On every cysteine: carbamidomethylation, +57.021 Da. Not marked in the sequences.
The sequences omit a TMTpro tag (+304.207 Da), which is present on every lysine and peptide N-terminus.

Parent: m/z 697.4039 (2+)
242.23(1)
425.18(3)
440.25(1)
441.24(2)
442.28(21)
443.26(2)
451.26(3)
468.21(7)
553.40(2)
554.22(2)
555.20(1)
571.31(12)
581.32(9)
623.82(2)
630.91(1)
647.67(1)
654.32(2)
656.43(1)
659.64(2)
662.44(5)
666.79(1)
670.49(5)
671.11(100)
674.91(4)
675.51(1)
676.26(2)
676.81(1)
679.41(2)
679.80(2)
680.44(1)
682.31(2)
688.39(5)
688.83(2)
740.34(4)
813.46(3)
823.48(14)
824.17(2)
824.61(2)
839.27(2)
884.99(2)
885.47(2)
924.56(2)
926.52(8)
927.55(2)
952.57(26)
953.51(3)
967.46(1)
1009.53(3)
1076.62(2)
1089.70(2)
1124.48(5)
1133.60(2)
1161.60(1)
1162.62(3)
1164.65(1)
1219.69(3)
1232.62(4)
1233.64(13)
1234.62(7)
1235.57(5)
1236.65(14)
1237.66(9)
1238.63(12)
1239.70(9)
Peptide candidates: {"YLLEEPLGR": "confident, 99%"}
PTMs: only the fixed ones
Formula: C58[13C]7H105N13[15N]2O18
Neutral mass: 1392.793 Da
Residues the ladder does not order: L3-E4, P6-L7
Explained peaks: y4-NH3 at 425.18, y4 at 442.28, y4 isotope at 443.26, b1 at 468.21, y5 at 571.31, b2 at 581.32, y6-H2O at 682.31, p-H2O++ at 688.39, y7 at 813.46, b4 at 823.48, a5 at 924.56, y8 at 926.52, y8 isotope at 927.55, b5 at 952.57, b5 isotope at 953.51, b7 at 1162.62, b8 at 1219.69

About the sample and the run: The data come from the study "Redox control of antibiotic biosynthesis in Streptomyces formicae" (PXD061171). Sample: Streptomyces formicae. Experimental condition: material: whole-cell biomass; medium: SFM agar; time: 5 days growth. Proteins were cut into peptides with trypsin. Acquisition details: instrument Orbitrap Eclipse, fragmentation CID. Fragment tolerance: 0.5 m/z.